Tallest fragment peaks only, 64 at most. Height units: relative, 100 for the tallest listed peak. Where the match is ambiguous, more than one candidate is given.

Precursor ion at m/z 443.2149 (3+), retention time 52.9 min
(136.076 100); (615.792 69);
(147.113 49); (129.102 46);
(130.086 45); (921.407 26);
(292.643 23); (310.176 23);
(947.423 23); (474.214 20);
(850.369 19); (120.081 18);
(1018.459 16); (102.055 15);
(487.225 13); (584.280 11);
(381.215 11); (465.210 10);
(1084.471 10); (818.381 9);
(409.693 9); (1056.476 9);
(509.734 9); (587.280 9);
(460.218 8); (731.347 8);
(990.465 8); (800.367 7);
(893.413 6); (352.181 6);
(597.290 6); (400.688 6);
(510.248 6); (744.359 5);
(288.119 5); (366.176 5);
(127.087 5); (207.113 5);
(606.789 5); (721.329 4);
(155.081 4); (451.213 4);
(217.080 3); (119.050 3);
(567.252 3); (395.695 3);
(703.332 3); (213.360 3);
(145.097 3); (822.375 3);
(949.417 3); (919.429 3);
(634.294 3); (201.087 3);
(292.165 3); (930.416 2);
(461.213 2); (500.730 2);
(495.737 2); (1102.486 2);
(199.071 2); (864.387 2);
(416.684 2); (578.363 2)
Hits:
1) PGSRADFSEAYK [0.99]
Elemental formula: C58H86N16O20 | Precursor error: +1.8 ppm | Intensity explained: 80% | Backbone bonds with an ion: 9 of 11 | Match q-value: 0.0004 | Source protein: 2',3'-cyclic-nucleotide 3'-phosphodiesterase (Cnp, P16330) | Protein positions: 90-101 | Taxon: Mus musculus | Neutral mass: 1326.623 Da | Order taken from the database: S3-R4, A5-D6
Marked peaks: 102.06: imm. E; 120.08: imm. F; 127.09: a2; 129.10: y1-H2O; 130.09: y1-NH3; 136.08: imm. Y; 147.11: y1; 155.08: b2; 199.07: internal SE-H2O; 201.09: internal EA; 217.08: internal SE; 288.12: internal SEA; 292.17: y2-H2O; 292.64: b6 2+; 310.18: y2; 366.18: b7 2+; 381.22: y3; 400.69: b8-H2O 2+; 409.69: b8 2+; 465.21: b9-H2O 2+; 474.21: b9 2+; 500.73: b10-H2O 2+; 509.73: b10 2+; 567.25: b6-NH3; 584.28: b6; 587.28: y10 2+; 597.29: y5; 606.79: y11-H2O 2+; 615.79: y11 2+; 731.35: b7; 744.36: y6; 800.37: b8-H2O; 818.38: b8; 919.43: a9; 930.42: y8; 947.42: b9; 990.47: a10; 1018.46: b10

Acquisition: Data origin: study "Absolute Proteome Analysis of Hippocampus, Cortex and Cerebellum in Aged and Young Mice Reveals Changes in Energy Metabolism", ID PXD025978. Taxonomy: Mus musculus. Experimental condition: strain: C57BL/10J; extract: SDS lysate, MED FASP LysC and trypsin digest. enzyme=trypsin. Fragment spectra were generated by HCD and measured on Q Exactive HF.